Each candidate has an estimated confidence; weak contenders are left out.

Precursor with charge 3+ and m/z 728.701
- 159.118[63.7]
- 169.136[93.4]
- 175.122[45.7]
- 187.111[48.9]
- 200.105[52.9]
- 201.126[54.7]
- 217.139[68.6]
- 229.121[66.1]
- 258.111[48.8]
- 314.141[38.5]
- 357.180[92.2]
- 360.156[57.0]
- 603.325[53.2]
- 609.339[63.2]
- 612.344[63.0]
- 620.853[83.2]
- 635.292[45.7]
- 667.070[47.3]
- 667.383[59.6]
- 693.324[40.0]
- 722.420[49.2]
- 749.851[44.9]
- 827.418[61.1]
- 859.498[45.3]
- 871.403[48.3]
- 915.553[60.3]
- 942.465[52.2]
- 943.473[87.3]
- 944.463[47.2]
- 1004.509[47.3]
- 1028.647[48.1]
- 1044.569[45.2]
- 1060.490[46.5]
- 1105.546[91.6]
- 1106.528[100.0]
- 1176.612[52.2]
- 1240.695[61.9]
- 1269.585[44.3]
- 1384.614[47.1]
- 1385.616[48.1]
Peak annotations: 1105.546: y10, 217.139: a2, 360.156: b3, 1004.509: y9
Matches:
* LMDVVYTWATGATFAHIC[+57.0215]K | 0.55
* none of these | 0.45
Neutral mass: 2183.081 Da

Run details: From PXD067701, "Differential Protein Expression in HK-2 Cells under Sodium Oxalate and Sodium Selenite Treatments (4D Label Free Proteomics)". The sample was prepared from Homo sapiens. Sample conditions: strain: HK-2; material: cells. Proteolytic enzyme: trypsin. Tandem mass spectra were obtained on Q Exactive by means of HCD fragmentation.